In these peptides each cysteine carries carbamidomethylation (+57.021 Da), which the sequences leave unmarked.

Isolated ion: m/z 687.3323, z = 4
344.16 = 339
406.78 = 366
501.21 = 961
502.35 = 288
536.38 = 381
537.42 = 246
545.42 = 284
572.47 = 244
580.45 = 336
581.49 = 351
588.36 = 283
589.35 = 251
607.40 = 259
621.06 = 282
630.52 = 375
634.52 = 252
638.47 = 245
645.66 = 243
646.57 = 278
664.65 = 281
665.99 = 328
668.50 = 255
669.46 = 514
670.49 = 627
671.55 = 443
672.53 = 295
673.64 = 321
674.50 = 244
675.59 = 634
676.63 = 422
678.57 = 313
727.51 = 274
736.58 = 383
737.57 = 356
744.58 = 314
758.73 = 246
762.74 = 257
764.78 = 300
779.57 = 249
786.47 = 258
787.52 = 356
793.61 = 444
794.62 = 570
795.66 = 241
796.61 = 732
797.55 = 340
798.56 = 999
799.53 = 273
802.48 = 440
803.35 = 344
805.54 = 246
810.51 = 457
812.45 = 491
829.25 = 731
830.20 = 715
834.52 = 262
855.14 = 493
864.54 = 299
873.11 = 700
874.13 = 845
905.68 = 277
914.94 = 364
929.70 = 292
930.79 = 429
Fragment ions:
| m/z | ion |
|---|---|
| 501.21 | y4 |
| 802.48 | y7 +GPM[Oxidation] |
| 545.42 | y10^2 +ATD |
| 736.58 | y14^2 |
| 588.36 | b6 |
| 787.52 | b8 +AQ |
| 864.54 | b18^2 |
| 727.51 | y6-H2O or y14-H2O^2 |
| 914.94 | b19^2 or y18^2 |
| 502.35 | y4 M+1 |
Interpretation: NMITGAAQMDGAILVVAATDGPM[Oxidation]PQTR at M+1
Confidence: 20%
Not ruled out: N[Deamidated]MITGAAQMDGAILVVAATDGPM[Oxidation]PQTR, 20%; NMITGAAQ[Deamidated]MDGAILVVAATDGPM[Oxidation]PQTR, 20%; anything else, 40%

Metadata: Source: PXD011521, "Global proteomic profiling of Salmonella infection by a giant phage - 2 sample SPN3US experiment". Proteins were proteolysed with trypsin. The experiment used LTQ Orbitrap Velos as its mass spectrometer. Fragment masses are of low resolution, good to about 0.5 m/z.